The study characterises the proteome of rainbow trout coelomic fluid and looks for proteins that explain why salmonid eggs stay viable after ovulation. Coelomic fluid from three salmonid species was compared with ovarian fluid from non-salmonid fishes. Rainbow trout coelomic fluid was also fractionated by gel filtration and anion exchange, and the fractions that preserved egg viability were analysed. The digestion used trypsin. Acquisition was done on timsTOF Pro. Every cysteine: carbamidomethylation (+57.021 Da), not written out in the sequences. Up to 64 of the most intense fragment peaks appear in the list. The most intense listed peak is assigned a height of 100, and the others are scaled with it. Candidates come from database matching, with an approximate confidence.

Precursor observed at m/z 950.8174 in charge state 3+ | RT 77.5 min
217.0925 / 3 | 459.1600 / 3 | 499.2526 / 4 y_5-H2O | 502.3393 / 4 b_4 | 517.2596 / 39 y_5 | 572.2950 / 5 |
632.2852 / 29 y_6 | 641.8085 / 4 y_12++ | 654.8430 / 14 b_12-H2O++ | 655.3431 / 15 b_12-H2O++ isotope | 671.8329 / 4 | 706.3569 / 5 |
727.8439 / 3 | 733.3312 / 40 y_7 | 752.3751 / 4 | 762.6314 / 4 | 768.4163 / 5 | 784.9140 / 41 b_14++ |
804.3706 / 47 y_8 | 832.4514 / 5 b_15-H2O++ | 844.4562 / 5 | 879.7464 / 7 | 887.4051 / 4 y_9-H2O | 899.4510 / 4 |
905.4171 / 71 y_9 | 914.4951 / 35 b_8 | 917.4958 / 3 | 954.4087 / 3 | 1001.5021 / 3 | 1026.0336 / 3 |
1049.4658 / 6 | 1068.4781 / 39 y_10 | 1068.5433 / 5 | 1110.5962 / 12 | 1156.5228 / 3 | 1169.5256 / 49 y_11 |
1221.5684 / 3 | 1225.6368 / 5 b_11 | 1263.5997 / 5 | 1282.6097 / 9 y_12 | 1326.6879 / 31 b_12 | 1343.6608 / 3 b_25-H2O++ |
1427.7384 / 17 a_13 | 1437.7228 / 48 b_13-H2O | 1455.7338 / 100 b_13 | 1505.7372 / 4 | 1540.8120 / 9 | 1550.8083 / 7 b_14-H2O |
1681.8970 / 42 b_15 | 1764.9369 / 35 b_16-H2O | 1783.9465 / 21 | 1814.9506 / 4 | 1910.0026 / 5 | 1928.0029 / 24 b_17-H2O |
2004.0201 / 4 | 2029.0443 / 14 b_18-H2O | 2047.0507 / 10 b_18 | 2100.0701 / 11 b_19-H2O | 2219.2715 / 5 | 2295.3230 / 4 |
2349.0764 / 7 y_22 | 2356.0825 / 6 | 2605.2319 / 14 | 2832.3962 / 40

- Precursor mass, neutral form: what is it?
  2849.430 Da, which is the difference m/z − 1.00728 multiplied by 3.

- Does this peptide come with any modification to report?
  Modifications to report: none.

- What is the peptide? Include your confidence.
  {"IIFKPEDAPVDTELITYTATDPDTGK": "very high"}

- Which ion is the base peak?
  The ion at m/z 1455.7338 is b_13, corresponding to the first 13 residues (IIFKPEDAPVDTE), charge 1+.

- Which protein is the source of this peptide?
  Cadherin-1 (A0A8C1LRC8, Cyprinus carpio), residues 804 to 829 (other genes whose proteins hold it: 6).

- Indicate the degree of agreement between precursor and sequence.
  m/z (calc) = 950.8147; error = +2.9 ppm.